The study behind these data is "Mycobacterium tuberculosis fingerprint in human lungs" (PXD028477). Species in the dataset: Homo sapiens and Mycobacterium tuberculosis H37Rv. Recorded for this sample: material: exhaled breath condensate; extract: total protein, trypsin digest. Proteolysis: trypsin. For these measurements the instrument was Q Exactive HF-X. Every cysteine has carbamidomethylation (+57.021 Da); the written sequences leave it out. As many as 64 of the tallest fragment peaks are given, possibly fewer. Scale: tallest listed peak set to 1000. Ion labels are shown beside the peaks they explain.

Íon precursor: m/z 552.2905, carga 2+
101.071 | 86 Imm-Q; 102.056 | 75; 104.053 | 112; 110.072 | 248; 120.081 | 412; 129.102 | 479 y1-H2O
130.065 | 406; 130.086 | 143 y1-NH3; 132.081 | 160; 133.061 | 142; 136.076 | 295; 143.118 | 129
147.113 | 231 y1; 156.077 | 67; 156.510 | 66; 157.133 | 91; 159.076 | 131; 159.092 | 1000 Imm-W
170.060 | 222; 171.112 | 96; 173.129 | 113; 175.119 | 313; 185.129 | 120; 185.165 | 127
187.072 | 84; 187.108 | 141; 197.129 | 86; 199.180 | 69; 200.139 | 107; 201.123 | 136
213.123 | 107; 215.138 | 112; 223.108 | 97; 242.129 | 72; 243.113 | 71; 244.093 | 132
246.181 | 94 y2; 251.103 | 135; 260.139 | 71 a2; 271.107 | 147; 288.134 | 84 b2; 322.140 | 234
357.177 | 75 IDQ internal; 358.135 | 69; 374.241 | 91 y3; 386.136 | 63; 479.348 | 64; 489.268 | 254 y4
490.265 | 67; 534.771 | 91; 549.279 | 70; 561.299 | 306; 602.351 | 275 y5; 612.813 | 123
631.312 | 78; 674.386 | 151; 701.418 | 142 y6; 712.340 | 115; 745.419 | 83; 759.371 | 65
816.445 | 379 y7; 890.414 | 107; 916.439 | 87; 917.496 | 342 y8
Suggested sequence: WTDVIDQVK 0.99
Modified residues: none
Elemental formula: C50H78N12O16
Theoretical neutral mass: 1102.5659 Da
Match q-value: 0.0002
Protein: ESX-1 secretion system protein EccA1 (eccA1, P9WPH9)
Location: 149-157
Neutral mass: 1102.566 Da